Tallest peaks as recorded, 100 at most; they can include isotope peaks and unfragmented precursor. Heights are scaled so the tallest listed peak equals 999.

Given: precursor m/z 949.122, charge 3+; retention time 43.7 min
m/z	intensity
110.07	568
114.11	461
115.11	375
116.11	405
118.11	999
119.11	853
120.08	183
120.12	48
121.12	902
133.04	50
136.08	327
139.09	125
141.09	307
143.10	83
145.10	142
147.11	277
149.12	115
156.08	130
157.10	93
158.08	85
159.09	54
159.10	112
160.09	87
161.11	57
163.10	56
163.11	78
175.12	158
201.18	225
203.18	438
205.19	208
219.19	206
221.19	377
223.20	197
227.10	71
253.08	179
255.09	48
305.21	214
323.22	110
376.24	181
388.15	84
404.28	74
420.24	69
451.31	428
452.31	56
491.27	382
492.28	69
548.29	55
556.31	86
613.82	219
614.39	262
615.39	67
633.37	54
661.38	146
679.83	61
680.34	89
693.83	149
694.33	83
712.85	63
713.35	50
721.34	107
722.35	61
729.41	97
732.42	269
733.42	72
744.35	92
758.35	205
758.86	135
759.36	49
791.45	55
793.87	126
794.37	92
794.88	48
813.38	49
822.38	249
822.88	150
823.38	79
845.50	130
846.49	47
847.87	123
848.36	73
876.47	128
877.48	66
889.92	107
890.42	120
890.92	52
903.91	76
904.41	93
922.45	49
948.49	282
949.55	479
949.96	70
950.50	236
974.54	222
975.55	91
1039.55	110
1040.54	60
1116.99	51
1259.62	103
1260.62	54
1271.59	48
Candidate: (+304.21)-ADGLAIEHDC(+57.02)EAGYYFDYK(+304.21) (confidence 99%)
Molecular formula: C114[13C]14H185N29[15N]2O40S | Calculated monoisotopic mass: 2844.3526 Da | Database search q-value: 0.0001 | Order not shown by the fragments: none
Marked peaks:
m/z 118.11: reporter ion
m/z 121.12: reporter ion
m/z 119.11: reporter ion
m/z 110.07: imm(H)
m/z 114.11: reporter ion
m/z 451.31: y1
m/z 116.11: reporter ion
m/z 491.27: b2
m/z 115.11: reporter ion
m/z 136.08: imm(Y)
m/z 732.42: b5
m/z 614.39: y2
m/z 822.38: b13²⁺
m/z 974.54: b7
m/z 613.82: b9²⁺
m/z 758.35: b11²⁺
m/z 376.24: b1
m/z 822.88: b13²⁺ isotope
m/z 693.83: b10²⁺
m/z 661.38: b4
m/z 758.86: b11²⁺ isotope
m/z 845.50: b6
m/z 876.47: y4
m/z 793.87: b12²⁺
m/z 1039.55: y5
m/z 721.34: y9-H2O²⁺
m/z 1259.62: y7
m/z 729.41: y3
m/z 904.41: b14²⁺ isotope
m/z 794.37: b12²⁺ isotope
m/z 975.55: b7 isotope
m/z 556.31: b8²⁺
m/z 823.38: b13²⁺ 2nd isotope
m/z 903.91: b14²⁺
m/z 733.42: b5 isotope
m/z 492.28: b2 isotope
m/z 615.39: y2 isotope
m/z 877.48: y4 isotope
m/z 1040.54: y5 isotope
m/z 452.31: y1 isotope
m/z 548.29: b3
m/z 1260.62: y7 isotope
m/z 133.04: imm(C(cam))
m/z 813.38: b13-H2O²⁺
m/z 759.36: b11²⁺ 2nd isotope
m/z 794.88: b12²⁺ 2nd isotope
m/z 120.12: reporter ion

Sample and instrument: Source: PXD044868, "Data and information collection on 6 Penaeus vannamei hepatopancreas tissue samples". Organism of origin: Penaeus vannamei. Sample conditions: material: hepatopancreas; treatment: white spot syndrome virus infection; time: 12 h post infection. The protease used was trypsin. Spectra from Q Exactive HF.